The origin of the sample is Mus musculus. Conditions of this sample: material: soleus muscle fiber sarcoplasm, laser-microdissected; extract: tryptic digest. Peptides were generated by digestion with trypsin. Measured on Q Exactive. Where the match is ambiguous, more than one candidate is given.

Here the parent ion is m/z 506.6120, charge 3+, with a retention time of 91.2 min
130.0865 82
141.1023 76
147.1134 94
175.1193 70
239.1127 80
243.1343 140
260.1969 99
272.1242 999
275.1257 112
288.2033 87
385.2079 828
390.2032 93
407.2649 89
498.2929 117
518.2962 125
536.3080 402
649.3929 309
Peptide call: (+57.02)-VDLLNQEIEFLK, 0.75
Peak labels:
130.0865 → y1-NH3
147.1134 → y1
243.1343 → int EI
260.1969 → y2
272.1242 → b2
385.2079 → b3
390.2032 → int IEF
407.2649 → y3
498.2929 → b4
518.2962 → y4-H2O
536.3080 → y4
649.3929 → y5